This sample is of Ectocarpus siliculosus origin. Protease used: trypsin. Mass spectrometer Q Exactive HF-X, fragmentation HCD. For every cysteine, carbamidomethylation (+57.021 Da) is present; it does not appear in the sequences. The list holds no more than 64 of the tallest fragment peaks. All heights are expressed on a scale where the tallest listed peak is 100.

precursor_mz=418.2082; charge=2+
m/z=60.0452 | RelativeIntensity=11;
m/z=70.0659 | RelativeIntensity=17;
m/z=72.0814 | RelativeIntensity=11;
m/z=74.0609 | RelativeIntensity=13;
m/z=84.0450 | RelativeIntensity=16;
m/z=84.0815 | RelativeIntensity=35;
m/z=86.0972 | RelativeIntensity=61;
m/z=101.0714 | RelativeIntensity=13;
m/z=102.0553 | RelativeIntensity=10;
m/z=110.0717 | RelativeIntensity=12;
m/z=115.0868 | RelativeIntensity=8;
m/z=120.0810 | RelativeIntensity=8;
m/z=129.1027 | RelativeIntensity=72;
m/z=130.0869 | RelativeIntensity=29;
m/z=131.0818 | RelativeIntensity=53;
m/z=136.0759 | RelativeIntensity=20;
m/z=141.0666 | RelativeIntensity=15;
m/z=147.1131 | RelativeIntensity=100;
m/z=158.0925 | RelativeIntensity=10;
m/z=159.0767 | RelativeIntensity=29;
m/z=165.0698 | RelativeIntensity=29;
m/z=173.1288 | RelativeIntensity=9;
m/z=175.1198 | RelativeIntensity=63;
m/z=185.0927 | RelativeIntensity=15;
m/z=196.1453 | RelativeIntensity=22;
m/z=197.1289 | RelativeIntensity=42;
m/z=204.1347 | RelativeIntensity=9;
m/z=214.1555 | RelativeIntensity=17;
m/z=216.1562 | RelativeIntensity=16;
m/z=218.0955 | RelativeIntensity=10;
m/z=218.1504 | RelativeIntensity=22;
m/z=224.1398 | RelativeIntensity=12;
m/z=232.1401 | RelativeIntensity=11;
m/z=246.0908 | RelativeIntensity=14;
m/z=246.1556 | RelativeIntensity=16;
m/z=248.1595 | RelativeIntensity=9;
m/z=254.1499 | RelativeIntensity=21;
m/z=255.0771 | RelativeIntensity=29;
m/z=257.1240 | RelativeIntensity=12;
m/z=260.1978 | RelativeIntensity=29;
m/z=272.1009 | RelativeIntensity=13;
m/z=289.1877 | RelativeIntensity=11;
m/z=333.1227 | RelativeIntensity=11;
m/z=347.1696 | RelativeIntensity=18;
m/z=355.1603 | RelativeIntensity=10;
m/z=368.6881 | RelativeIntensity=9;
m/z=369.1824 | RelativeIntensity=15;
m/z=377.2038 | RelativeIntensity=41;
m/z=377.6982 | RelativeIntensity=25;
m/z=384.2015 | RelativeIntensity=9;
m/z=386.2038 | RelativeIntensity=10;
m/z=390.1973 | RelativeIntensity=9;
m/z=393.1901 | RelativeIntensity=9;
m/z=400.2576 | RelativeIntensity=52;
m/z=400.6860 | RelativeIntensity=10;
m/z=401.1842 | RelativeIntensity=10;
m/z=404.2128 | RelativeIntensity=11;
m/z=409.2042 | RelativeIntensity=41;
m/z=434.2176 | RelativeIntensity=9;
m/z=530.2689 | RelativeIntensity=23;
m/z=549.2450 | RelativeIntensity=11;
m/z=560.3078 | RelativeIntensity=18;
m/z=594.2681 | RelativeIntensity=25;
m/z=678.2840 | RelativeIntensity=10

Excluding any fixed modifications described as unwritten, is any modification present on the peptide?
Yep: oxidation on M5.

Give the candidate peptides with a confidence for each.
* QLSNM(+15.99)AR - fairly high

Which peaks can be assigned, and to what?
175.1198 [y1], 86.0972 [immonium L/I], 409.2042 [precursor-H2O^2], 594.2681 [y5], 530.2689 [y5-CH4SO], 214.1555 [a2], 84.0450 [immonium Q-NH3], 246.1556 [y2], 101.0714 [a1], 224.1398 [b2-H2O], 60.0452 [immonium S], 158.0925 [y1-NH3], 393.1901 [y3]

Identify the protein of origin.
PDZ domain-containing protein (Esi_0082_0088, D8LTE7), residues 67 to 73.

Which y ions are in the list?
y1, y2, y3 and y5.

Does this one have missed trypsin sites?
None present.

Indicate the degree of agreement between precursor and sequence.
m/z (calc) = 418.2082; error = +0.1 ppm.